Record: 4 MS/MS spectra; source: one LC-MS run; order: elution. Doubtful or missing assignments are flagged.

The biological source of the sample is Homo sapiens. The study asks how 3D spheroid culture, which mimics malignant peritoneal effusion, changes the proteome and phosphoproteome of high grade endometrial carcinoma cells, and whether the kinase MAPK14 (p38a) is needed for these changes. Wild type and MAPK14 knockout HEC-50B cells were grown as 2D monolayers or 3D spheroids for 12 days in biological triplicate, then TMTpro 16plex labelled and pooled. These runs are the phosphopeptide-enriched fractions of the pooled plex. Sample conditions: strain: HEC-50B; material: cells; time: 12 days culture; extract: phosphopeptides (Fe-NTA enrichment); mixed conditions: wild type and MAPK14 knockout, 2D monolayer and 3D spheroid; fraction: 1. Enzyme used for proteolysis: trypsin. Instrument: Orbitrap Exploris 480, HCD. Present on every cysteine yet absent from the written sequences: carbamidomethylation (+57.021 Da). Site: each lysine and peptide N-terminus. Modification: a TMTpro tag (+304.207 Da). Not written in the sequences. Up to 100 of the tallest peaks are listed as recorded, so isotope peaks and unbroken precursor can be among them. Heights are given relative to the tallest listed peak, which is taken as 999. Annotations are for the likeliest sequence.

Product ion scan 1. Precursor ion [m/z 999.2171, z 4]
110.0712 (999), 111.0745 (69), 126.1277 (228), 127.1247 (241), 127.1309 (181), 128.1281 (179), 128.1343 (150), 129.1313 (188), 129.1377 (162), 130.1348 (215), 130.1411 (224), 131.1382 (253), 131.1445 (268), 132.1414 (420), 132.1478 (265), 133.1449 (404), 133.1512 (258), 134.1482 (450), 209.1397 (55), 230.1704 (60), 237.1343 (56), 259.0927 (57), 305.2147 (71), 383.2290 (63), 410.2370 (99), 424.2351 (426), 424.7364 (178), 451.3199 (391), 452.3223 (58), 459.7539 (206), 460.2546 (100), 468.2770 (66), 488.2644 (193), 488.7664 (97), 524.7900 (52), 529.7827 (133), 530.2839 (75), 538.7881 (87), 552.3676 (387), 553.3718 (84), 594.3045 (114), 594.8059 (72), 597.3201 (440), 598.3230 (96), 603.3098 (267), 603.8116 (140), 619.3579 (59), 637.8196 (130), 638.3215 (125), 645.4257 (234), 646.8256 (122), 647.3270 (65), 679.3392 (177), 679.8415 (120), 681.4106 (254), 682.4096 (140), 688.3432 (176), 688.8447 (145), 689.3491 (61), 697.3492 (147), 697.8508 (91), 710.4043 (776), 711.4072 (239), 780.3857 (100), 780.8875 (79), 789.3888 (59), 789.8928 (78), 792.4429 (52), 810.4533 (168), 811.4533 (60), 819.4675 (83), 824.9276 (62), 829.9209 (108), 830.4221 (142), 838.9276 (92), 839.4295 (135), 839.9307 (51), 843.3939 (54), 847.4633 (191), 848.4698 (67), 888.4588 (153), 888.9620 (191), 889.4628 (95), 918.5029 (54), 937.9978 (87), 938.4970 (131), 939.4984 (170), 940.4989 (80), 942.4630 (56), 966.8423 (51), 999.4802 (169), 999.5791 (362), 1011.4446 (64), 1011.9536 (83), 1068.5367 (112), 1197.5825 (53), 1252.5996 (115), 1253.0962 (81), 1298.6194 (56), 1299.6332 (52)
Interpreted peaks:
| m/z | ion |
|---|---|
| 110.0712 | imm. H |
| 710.4043 | b3 |
| 134.1482 | reporter ion |
| 597.3201 | b2 |
| 424.2351 | b4 2+ |
| 132.1414 | reporter ion |
| 133.1449 | reporter ion |
| 451.3199 | y1 |
| 552.3676 | y2 |
| 131.1445 | reporter ion |
| 603.3098 | b8 2+ |
| 132.1478 | reporter ion |
| 133.1512 | reporter ion |
| 681.4106 | y3 |
| 131.1382 | reporter ion |
| 127.1247 | reporter ion |
| 711.4072 | b3 isotope |
| 126.1277 | reporter ion |
| 130.1411 | reporter ion |
| 130.1348 | reporter ion |
| 459.7539 | b5 2+ |
| 488.2644 | b6 2+ |
| 888.9620 | b14 2+ isotope |
| 847.4633 | b4 |
| 129.1313 | reporter ion |
| 127.1309 | reporter ion |
| 128.1281 | reporter ion |
| 424.7364 | b4 2+ isotope |
| 688.3432 | b10-H2O 2+ |
| 939.4984 | y5 |
| 810.4533 | y4 |
| 129.1377 | reporter ion |
| 888.4588 | b14 2+ |
| 128.1343 | reporter ion |
| 697.3492 | b10 2+ |
| 688.8447 | b10-H2O 2+ isotope |
| 830.4221 | b13-H2O 2+ isotope |
| 682.4096 | y3 isotope |
| 603.8116 | b8 2+ isotope |
| 839.4295 | b13 2+ isotope |
| 529.7827 | b7-H2O 2+ |
| 938.4970 | b15 2+ isotope |
| 637.8196 | b9-H2O 2+ |
| 638.3215 | b9-H2O 2+ isotope |
| 646.8256 | b9 2+ |
| 594.3045 | b8-H2O 2+ |
| 1068.5367 | y6 |
| 829.9209 | b13-H2O 2+ |
| 460.2546 | b5 2+ isotope |
| 780.3857 | b12-H2O 2+ |
| 488.7664 | b6 2+ isotope |
| 598.3230 | b2 isotope |
| 889.4628 | b14 2+ 2nd isotope |
| 838.9276 | b13 2+ |
| 697.8508 | b10 2+ isotope |
| 538.7881 | b7 2+ |
| 937.9978 | b15 2+ |
| 553.3718 | y2 isotope |
| 1011.9536 | y14-H3PO4 2+ isotope |
| 819.4675 | a4 |
| 940.4989 | y5 isotope |
| 780.8875 | b12-H2O 2+ isotope |
| 789.8928 | b12 2+ isotope |
| 530.2839 | b7-H2O 2+ isotope |
| 594.8059 | b8-H2O 2+ isotope |
| 305.2147 | tag ion |
| 111.0745 | imm. H isotope |
| 848.4698 | b4 isotope |
| 468.2770 | b1 |
| 647.3270 | b9 2+ isotope |
| 1011.4446 | y14-H3PO4 2+ |
| 383.2290 | internal PSVV |
| 689.3491 | b10-H2O 2+ 2nd isotope |
| 811.4533 | y4 isotope |
| 619.3579 | internal PSVVVH |
| 789.3888 | b12 2+ |
| 452.3223 | y1 isotope |
| 259.0927 | internal EE |
| 1298.6194 | y8 |
| 237.1343 | internal VH |
| 209.1397 | internal VH-CO |
| 918.5029 | b5 |
| 1197.5825 | y7 |
| 1299.6332 | y8 isotope |
| 792.4429 | y4-H2O |
| 839.9307 | b13 2+ 2nd isotope |
Top hit: YELHAGTESTPSVVVHVCES(+79.97)ETEEEEETK (confidence 0.95); else YELHAGTESTPSVVVHVCESET(+79.97)EEEEETK (confidence 0.05)
Modified residues: phosphorylation on S20
Calculated monoisotopic mass: 3992.8371 Da
Matched intensity: 90%
Order not shown by the fragments: P11-S12, H16-E21

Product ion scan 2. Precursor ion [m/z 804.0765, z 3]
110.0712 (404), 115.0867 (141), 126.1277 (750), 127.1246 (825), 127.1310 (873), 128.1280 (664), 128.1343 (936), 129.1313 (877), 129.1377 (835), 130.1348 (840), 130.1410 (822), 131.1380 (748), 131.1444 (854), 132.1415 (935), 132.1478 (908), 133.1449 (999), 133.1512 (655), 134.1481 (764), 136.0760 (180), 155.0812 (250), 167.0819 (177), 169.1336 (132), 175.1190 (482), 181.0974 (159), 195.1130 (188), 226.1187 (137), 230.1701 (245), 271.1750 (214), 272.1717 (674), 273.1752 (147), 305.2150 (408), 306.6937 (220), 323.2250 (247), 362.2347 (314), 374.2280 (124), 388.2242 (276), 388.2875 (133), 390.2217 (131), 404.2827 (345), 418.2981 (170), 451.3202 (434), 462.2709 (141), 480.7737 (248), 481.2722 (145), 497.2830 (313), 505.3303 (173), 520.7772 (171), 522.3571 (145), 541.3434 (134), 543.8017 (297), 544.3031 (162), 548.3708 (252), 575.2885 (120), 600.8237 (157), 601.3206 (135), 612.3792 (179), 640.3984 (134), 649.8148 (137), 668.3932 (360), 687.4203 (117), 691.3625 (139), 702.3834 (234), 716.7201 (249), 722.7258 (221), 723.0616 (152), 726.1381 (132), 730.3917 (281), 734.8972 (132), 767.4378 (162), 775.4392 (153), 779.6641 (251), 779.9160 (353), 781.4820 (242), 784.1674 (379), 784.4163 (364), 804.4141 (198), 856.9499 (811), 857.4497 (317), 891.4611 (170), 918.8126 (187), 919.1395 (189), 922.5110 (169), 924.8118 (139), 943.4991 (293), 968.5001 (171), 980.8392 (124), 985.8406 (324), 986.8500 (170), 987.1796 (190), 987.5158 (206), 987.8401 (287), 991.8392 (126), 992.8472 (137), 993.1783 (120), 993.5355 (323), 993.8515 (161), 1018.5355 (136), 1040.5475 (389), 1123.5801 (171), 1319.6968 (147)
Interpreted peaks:
| m/z | ion |
|---|---|
| 133.1449 | reporter ion |
| 128.1343 | reporter ion |
| 132.1415 | reporter ion |
| 132.1478 | reporter ion |
| 129.1313 | reporter ion |
| 127.1310 | reporter ion |
| 131.1444 | reporter ion |
| 130.1348 | reporter ion |
| 129.1377 | reporter ion |
| 127.1246 | reporter ion |
| 130.1410 | reporter ion |
| 134.1481 | reporter ion |
| 126.1277 | reporter ion |
| 131.1380 | reporter ion |
| 128.1280 | reporter ion |
| 133.1512 | reporter ion |
| 175.1190 | y1 |
| 305.2150 | tag ion |
| 110.0712 | imm. H |
| 1040.5475 | y11 |
| 404.2827 | b1 |
| 497.2830 | b6 2+ |
| 943.4991 | y10 |
| 388.2242 | b4 2+ |
| 306.6937 | b3 2+ |
| 271.1750 | b2 2+ |
| 136.0760 | imm. Y |
| 612.3792 | b3 |
| 1123.5801 | y12-H3PO4 |
| 520.7772 | y11 2+ |
| 922.5110 | b5 |
| 775.4392 | b4 |
| 1319.6968 | y14-H3PO4 |
| 541.3434 | b2 |
| 575.2885 | y6 |
Top hit: VHAYFAPVT(+79.97)PPTAVAGSGQR (confidence 0.99)
Modified residues: phosphorylation on T9
Calculated monoisotopic mass: 2409.2167 Da
Matched intensity: 56%
Order not shown by the fragments: P7-T9, P11-V14, A15-Q19

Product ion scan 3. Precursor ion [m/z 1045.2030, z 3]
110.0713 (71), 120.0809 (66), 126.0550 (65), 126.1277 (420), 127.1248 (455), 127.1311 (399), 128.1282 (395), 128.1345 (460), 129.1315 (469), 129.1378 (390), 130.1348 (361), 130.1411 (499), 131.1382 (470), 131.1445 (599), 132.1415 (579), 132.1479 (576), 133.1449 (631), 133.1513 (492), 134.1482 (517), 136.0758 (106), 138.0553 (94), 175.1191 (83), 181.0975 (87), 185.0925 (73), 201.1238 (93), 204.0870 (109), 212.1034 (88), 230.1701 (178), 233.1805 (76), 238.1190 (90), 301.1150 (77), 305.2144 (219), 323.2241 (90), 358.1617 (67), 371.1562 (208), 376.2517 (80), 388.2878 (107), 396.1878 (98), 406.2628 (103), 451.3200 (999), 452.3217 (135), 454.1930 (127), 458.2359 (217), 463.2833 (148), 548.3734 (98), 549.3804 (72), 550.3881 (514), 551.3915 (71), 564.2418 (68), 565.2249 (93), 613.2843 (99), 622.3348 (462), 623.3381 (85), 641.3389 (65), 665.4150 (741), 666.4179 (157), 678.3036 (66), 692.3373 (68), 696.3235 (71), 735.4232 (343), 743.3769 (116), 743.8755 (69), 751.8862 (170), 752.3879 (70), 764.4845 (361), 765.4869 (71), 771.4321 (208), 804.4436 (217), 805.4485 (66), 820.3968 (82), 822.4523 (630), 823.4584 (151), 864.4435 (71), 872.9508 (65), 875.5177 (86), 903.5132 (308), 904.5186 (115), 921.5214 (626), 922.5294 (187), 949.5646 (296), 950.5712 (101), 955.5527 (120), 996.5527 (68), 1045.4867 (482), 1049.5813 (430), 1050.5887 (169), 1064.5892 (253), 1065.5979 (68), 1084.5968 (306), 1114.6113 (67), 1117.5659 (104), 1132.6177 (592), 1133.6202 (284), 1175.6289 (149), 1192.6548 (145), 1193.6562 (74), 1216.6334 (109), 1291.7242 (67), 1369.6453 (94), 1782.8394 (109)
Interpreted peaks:
| m/z | ion |
|---|---|
| 451.3200 | y1 |
| 665.4150 | y3 |
| 133.1449 | reporter ion |
| 822.4523 | b5 |
| 921.5214 | b6 |
| 131.1445 | reporter ion |
| 1132.6177 | b8-H3PO4 |
| 132.1415 | reporter ion |
| 132.1479 | reporter ion |
| 134.1482 | reporter ion |
| 550.3881 | y2 |
| 130.1411 | reporter ion |
| 133.1513 | reporter ion |
| 131.1382 | reporter ion |
| 129.1315 | reporter ion |
| 622.3348 | b3 |
| 128.1345 | reporter ion |
| 127.1248 | reporter ion |
| 1049.5813 | b7 |
| 126.1277 | reporter ion |
| 127.1311 | reporter ion |
| 128.1282 | reporter ion |
| 129.1378 | reporter ion |
| 764.4845 | y4 |
| 130.1348 | reporter ion |
| 735.4232 | b4 |
| 903.5132 | b6-H2O |
| 949.5646 | y6 |
| 1133.6202 | b8-H3PO4 isotope |
| 1064.5892 | y7 |
| 305.2144 | tag ion |
| 804.4436 | b5-H2O |
| 371.1562 | internal PSAD |
| 922.5294 | b6 isotope |
| 1050.5887 | b7 isotope |
| 666.4179 | y3 isotope |
| 823.4584 | b5 isotope |
| 1175.6289 | y8-NH3 |
| 1192.6548 | y8 |
| 452.3217 | y1 isotope |
| 904.5186 | b6-H2O isotope |
| 406.2628 | b1 |
| 950.5712 | y6 isotope |
| 613.2843 | internal PSADLE |
| 201.1238 | internal LS |
| 875.5177 | y5-NH3 |
| 623.3381 | b3 isotope |
| 301.1150 | internal QDG |
| 1193.6562 | y8 isotope |
| 185.0925 | internal PS |
| 551.3915 | y2 isotope |
| 765.4869 | y4 isotope |
| 1065.5979 | y7 isotope |
| 358.1617 | internal DLE |
| 1291.7242 | y9 |
| 805.4485 | b5-H2O isotope |
Top hit: TTDLSVQT(+79.97)PSADLEVQDGQVDVK (confidence 0.85); else TTDLSVQTPS(+79.97)ADLEVQDGQVDVK (confidence 0.10)
Modified residues: phosphorylation on T8
Calculated monoisotopic mass: 3132.5725 Da
Matched intensity: 78%
Order not shown by the fragments: T2-D3, T8-E14, G18-Q19

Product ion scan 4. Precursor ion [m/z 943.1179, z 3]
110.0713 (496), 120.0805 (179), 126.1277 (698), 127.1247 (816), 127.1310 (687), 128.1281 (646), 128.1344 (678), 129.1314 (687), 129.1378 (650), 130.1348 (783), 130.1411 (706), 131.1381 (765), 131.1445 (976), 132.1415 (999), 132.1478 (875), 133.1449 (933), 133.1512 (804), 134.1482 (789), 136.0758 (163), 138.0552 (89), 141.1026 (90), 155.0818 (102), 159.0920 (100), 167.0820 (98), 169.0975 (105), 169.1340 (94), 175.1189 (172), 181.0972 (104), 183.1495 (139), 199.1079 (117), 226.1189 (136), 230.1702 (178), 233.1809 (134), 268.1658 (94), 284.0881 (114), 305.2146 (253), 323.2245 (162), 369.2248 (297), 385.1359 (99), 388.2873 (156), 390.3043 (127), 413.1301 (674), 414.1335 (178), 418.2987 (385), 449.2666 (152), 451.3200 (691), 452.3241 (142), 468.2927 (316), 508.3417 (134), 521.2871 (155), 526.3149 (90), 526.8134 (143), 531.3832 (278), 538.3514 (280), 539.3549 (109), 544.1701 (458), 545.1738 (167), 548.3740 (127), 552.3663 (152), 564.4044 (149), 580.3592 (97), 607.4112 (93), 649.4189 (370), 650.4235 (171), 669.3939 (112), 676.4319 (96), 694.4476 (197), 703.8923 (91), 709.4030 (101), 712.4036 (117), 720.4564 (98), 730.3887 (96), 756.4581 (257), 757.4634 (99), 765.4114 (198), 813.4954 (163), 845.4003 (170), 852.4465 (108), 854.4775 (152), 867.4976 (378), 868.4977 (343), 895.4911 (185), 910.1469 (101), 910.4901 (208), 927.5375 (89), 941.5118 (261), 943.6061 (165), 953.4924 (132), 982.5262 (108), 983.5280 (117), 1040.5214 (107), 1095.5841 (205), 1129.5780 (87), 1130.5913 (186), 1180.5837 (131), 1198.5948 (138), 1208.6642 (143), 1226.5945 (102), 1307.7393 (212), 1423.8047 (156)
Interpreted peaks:
| m/z | ion |
|---|---|
| 132.1415 | reporter ion |
| 131.1445 | reporter ion |
| 133.1449 | reporter ion |
| 132.1478 | reporter ion |
| 127.1247 | reporter ion |
| 133.1512 | reporter ion |
| 134.1482 | reporter ion |
| 130.1348 | reporter ion |
| 131.1381 | reporter ion |
| 130.1411 | reporter ion |
| 126.1277 | reporter ion |
| 127.1310 | reporter ion |
| 129.1314 | reporter ion |
| 128.1344 | reporter ion |
| 129.1378 | reporter ion |
| 128.1281 | reporter ion |
| 110.0713 | imm. H |
| 468.2927 | y4 |
| 369.2248 | y3 |
| 305.2146 | tag ion |
| 765.4114 | b4 |
| 120.0805 | imm. F |
| 175.1189 | y1 |
| 521.2871 | b2 |
| 953.4924 | b6 |
| 1180.5837 | b9-H3PO4 |
| 852.4465 | b5 |
| 1040.5214 | b7 |
| 1226.5945 | y11 |
| 730.3887 | y6 |
Top hit: ESPFSTSAS(+79.97)PLLSGSQHFDVPPR (confidence 0.80); else ESPFSTSASPLLSGS(+79.97)QHFDVPPR (confidence 0.05)